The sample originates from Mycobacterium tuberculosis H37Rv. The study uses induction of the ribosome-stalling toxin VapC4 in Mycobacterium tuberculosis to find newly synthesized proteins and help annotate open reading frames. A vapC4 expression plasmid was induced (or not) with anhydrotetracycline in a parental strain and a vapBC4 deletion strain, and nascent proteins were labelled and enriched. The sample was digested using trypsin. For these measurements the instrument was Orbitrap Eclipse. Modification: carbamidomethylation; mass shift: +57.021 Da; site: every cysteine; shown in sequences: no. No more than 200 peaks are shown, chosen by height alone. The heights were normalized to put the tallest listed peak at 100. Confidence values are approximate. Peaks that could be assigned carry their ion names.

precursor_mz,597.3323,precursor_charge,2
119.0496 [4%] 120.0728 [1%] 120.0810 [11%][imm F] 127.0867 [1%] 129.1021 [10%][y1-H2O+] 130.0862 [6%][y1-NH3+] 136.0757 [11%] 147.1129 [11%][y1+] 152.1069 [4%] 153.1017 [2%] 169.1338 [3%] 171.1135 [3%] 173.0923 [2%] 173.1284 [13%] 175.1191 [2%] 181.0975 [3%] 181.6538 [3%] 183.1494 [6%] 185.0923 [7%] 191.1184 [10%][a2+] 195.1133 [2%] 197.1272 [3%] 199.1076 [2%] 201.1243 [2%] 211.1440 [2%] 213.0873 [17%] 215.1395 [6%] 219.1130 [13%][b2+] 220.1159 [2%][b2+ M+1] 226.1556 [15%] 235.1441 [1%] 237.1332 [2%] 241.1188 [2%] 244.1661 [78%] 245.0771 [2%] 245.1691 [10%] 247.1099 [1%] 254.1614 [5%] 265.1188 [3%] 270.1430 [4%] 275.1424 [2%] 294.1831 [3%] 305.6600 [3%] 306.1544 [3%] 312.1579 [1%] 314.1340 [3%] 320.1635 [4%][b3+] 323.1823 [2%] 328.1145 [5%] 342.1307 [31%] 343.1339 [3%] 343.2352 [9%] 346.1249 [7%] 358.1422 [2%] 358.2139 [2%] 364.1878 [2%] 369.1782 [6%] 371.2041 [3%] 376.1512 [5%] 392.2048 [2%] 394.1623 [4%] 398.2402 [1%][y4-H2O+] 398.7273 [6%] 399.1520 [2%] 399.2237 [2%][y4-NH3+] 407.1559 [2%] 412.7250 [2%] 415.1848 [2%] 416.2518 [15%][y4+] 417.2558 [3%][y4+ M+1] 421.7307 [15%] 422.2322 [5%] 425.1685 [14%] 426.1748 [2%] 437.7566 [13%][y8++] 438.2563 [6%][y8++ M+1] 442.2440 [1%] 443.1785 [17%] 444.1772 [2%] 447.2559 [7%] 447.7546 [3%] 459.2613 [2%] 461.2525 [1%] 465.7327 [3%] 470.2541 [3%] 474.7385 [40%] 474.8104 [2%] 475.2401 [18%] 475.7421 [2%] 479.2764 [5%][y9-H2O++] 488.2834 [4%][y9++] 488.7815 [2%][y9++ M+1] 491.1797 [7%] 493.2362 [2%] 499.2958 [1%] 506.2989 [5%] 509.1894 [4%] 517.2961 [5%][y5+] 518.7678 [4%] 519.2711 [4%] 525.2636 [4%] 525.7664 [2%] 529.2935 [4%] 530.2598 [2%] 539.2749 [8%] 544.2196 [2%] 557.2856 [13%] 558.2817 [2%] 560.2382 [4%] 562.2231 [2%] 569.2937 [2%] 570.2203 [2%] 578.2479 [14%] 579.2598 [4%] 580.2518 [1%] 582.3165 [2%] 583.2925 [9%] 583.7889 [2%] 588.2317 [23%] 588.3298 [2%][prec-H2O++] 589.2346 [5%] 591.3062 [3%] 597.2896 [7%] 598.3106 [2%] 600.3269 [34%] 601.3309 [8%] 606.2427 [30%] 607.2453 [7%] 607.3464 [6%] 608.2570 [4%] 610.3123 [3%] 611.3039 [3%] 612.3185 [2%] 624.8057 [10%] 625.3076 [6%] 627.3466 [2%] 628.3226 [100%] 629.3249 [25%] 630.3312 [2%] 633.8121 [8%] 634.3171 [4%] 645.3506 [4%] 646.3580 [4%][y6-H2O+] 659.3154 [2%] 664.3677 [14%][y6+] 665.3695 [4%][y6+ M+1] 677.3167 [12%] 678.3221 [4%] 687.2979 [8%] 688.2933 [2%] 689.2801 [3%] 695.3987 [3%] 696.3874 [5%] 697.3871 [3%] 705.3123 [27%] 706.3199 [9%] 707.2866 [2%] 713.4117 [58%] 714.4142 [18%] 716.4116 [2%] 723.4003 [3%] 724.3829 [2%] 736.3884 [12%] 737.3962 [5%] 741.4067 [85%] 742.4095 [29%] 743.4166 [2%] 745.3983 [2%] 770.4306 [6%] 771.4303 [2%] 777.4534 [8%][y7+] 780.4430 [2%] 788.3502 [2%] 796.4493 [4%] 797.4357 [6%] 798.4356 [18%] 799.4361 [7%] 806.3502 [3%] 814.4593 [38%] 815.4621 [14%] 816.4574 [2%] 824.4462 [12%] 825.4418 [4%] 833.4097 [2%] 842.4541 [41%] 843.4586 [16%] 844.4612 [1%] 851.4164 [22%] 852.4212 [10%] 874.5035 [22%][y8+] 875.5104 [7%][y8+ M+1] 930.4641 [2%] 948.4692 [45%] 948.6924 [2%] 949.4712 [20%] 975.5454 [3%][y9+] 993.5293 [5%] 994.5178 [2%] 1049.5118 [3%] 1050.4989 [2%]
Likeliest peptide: FATPLFTPATK
Confidence: 0.90
Next best: none found
PTMs: none | Chemical formula: C58H88N12O15 | Monoisotopic mass: 1192.6492 Da | Precursor error: +0.7 ppm | Explained intensity: 11% | Backbone bonds with an ion: 7 of 10 | Neutral mass: 1192.650 Da